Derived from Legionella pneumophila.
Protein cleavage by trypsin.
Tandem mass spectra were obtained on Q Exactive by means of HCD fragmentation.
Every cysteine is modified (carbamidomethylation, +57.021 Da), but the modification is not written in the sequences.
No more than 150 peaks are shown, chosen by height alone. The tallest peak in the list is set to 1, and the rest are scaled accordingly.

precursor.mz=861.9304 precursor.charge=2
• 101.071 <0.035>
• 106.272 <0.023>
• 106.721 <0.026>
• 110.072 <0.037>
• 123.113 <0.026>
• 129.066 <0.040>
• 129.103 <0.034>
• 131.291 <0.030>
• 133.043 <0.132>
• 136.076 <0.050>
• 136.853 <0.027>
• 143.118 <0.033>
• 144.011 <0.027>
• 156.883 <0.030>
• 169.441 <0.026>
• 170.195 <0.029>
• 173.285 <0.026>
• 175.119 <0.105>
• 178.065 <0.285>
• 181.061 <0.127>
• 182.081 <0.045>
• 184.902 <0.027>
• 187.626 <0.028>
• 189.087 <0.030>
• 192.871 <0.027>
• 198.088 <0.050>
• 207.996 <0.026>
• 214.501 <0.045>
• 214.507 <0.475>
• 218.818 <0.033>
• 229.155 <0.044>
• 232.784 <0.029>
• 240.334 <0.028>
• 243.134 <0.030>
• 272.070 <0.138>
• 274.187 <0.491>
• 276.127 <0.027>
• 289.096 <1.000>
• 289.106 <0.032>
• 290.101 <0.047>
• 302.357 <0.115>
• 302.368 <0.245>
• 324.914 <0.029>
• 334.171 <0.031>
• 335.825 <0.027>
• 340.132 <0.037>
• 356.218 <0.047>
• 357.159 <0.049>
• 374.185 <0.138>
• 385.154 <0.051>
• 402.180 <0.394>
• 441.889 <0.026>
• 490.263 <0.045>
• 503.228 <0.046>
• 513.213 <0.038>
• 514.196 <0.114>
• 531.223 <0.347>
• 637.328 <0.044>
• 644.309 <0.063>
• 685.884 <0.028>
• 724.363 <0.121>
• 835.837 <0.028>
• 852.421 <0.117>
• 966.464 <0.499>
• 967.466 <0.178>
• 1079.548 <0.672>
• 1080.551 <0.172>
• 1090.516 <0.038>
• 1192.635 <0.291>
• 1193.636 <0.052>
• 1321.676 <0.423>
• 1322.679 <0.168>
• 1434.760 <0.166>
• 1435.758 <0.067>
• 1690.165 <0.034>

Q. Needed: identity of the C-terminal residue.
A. Arginine, symbol R.

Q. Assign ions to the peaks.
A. 175.119 y1, 274.187 y2, 490.263 y4, 637.328 y5, 724.363 y6, 852.421 y7, 966.464 y8, 1079.548 y9, 1192.635 y10, 1321.676 y11, 1434.760 y12, 289.096 b2, 402.180 b3, 531.223 b4, 644.309 b5, 272.070 b2-NH3, 385.154 b3-NH3, 513.213 b4-H2O, 514.196 b4-NH3, 133.043 a1, 374.185 a3, 503.228 a4, 243.134 internal IE, 356.218 internal IEI, 101.071 imm. Q, 290.101 b2 13C, 967.466 y8 13C, 1080.551 y9 13C, 1193.636 y10 13C, 1322.679 y11 13C, 1435.758 y12 13C

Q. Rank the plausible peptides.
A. CQIEIINQSFTDVR [0.99]